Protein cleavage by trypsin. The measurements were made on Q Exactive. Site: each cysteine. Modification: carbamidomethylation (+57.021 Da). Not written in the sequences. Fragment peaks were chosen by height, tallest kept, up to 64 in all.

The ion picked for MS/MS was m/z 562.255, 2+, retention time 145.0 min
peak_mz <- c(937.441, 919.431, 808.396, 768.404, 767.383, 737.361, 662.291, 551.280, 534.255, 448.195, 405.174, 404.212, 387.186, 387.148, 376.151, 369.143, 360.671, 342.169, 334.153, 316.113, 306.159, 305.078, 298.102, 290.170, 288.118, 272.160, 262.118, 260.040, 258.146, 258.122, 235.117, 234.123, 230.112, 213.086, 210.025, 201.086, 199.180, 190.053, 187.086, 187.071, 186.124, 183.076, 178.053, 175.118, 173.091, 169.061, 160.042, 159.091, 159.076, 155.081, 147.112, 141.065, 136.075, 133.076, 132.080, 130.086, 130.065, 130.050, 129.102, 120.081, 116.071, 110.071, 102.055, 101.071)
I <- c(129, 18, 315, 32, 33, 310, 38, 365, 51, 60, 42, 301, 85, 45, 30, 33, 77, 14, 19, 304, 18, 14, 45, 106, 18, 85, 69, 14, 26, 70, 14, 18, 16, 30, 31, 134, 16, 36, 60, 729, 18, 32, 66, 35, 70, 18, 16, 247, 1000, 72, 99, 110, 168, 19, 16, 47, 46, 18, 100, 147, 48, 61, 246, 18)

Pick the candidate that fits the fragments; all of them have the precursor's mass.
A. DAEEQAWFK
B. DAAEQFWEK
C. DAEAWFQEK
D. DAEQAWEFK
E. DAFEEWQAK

C; DAEAWFQEK.

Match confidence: 0.99
Peaks accounted for:
147.11,y1
404.21,y3
551.28,y4
737.36,y5
808.40,y6
937.44,y7
187.07,b2
316.11,b3
387.15,b4
129.10,y1-H2O
130.09,y1-NH3
258.15,y2-H2O
387.19,y3-NH3
534.26,y4-NH3
360.67,y5-NH3(2+)
919.43,y7-H2O
169.06,b2-H2O
298.10,b3-H2O
369.14,b4-H2O
159.08,a2
288.12,a3
173.09,int AE-CO
183.08,int AE-H2O
201.09,int AE
258.12,int AW
306.16,int WF-CO
334.15,int WF
405.17,int FQE
101.07,Imm-Q
102.06,Imm-E
120.08,Imm-F
159.09,Imm-W